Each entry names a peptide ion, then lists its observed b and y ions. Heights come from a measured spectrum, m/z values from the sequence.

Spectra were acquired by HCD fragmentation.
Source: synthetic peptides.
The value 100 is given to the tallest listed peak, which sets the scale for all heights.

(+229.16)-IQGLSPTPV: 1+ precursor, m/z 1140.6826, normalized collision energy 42
- 528.334[100] [b3+]
- 343.254[84] [b1+]
- 471.313[81] [b2+]
- 215.139[59] [y2+]
- 641.418[34] [b4+]
- 728.450[17] [b5+]
- 316.187[3] [y3+]

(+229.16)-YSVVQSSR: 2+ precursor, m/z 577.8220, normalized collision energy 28
- 579.334[100] [b3+]
- 678.402[97] [b4+]
- 175.119[66] [y1+]
- 806.461[54] [b5+]
- 980.525[22] [b7+]
- 480.266[21] [b2+]
- 893.493[17] [b6+]
- 262.151[13] [y2+]
- 477.242[11] [y4+]
- 349.183[10] [y3+]
- 576.310[6] [y5+]
- 675.378[3] [y6+]
- 762.410[3] [y7+]

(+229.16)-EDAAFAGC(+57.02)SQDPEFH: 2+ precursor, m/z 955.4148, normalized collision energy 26
- 529.241[100] [y4+]
- 1381.589[82] [b11+]
- 156.077[54] [y1+]
- 303.145[35] [y2+]
- 763.382[23] [b5+]
- 834.419[22] [b6+]
- 616.314[16] [b4+]
- 474.240[15] [b2+]
- 1051.472[11] [b8+]
- 1266.562[11] [b10+]
- 644.267[8] [y5+]
- 1076.410[8] [y9+]
- 1607.685[8] [b13+]
- 1754.753[8] [b14+]
- 545.277[6] [b3+]
- 1436.590[6] [y13+]
- 1147.447[5] [y10+]
- 359.213[4] [b1+]
- 432.188[4] [y3+]
- 859.358[4] [y7+]
- 1138.504[4] [b9+]
- 1294.516[4] [y11+]
- 1365.553[4] [y12+]

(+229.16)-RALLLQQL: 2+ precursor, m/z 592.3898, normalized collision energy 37
- 462.813[100] [b6++]
- 924.619[43] [b6+]
- 526.843[41] [b7++]
- 796.561[40] [b5+]
- 398.784[32] [b5++]
- 683.477[31] [b4+]
- 342.242[27] [b4++]
- 132.102[15] [y1+]
- 260.160[15] [y2+]
- 570.393[15] [b3+]
- 457.308[12] [b2+]
- 386.271[11] [b1+]

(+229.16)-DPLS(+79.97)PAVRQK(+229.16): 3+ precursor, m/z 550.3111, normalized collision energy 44
- 345.197[100] [b1+]
- 464.301[39] [y6++]
- 376.276[32] [y1+]
- 504.334[21] [y2+]
- 442.250[12] [b2+]
- 330.721[4] [y3++]
- 380.256[4] [y4++]
- 927.594[2] [y6+]
- 415.774[1] [y5++]

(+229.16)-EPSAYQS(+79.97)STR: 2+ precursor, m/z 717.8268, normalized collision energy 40
- 359.213[100] [b1+]
- 175.119[36] [y1+]
- 614.335[32] [b4+]
- 777.398[18] [b5+]
- 363.199[10] [y3+]
- 276.167[9] [y2+]
- 543.298[8] [b3+]
- 456.266[5] [b2+]
- 905.457[5] [b6+]

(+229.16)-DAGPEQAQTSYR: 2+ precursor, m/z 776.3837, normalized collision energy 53
- 345.197[100] [b1+]
- 473.256[85] [b3+]
- 175.119[48] [y1+]
- 416.234[31] [b2+]
- 699.351[23] [b5+]
- 338.182[10] [y2+]
- 827.410[10] [b6+]
- 425.214[8] [y3+]
- 570.308[6] [b4+]
- 526.262[4] [y4+]
- 725.358[3] [y6+]
- 853.416[3] [y7+]
- 898.447[2] [b7+]
- 1207.570[2] [y11+]
- 654.321[1] [y5+]

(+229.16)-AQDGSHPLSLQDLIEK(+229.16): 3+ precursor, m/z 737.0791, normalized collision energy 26
- 739.875[100] [b12++]
- 796.418[96] [b13++]
- 692.916[91] [y10++]
- 682.362[70] [b11++]
- 852.960[68] [b14++]
- 505.318[67] [y2+]
- 518.275[65] [b8++]
- 825.405[61] [b6+]
- 846.513[44] [y5+]
- 974.572[32] [y6+]
- 413.206[31] [b6++]
- 561.791[31] [b9++]
- 1174.688[29] [y8+]
- 376.276[28] [y1+]
- 833.472[28] [y13++]
- 917.481[27] [b15++]
- 544.293[22] [b3+]
- 1087.656[14] [y7+]
- 688.346[10] [b5+]
- 1384.825[8] [y10+]
- 461.733[6] [b7++]
- 487.790[3] [y6++]
- 761.446[3] [y11++]
- 1287.772[3] [y9+]
- 1235.658[2] [b10+]

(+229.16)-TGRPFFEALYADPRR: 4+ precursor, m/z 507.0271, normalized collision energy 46
- 214.640[100] [y3++]
- 175.119[39] [y1+]
- 532.790[17] [b7++]
- 568.309[8] [b8++]
- 428.273[5] [y3+]
- 331.220[4] [y2+]
- 624.851[4] [b9++]
- 1064.573[3] [b7+]
- 272.674[2] [b3++]
- 388.239[2] [b2+]
- 468.269[2] [b6++]
- 394.734[1] [b5++]
- 544.340[1] [b3+]
- 706.382[1] [b10++]
- 1135.610[1] [b8+]

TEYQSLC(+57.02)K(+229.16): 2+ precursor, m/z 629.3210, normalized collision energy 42
- 536.306[100] [y2+]
- 231.098[80] [b2+]
- 736.422[74] [y4+]
- 376.276[59] [y1+]
- 649.390[38] [y3+]
- 864.481[11] [y5+]
- 394.161[6] [b3+]
- 1027.544[5] [y6+]

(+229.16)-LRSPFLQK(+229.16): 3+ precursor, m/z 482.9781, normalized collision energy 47
- 376.276[100] [y1+]
- 504.334[56] [y2+]
- 250.181[45] [b2++]
- 343.254[35] [b1+]
- 617.418[27] [y3+]
- 415.758[13] [b5++]
- 499.355[11] [b2+]
- 342.224[10] [b4++]
- 764.487[10] [y4+]
- 830.509[10] [b5+]
- 293.697[8] [b3++]
- 861.540[8] [y5+]
- 472.300[6] [b6++]
- 536.329[6] [b7++]
- 943.593[4] [b6+]
- 948.572[4] [y6+]
- 683.440[3] [b4+]

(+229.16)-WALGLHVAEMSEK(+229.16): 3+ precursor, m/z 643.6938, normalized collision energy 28
- 454.271[100] [b6++]
- 603.845[61] [b9++]
- 503.805[52] [b7++]
- 923.471[49] [y6+]
- 539.324[41] [b8++]
- 592.350[33] [y3+]
- 770.476[32] [b5+]
- 723.391[27] [y4+]
- 852.433[25] [y5+]
- 669.366[19] [b10++]
- 376.276[17] [y1+]
- 1022.539[12] [y7+]
- 505.318[11] [y2+]
- 580.303[9] [y8++]
- 657.392[6] [b4+]
- 712.882[6] [b11++]
- 907.535[6] [b6+]
- 777.403[4] [b12++]
- 511.773[1] [y7++]
- 600.371[1] [b3+]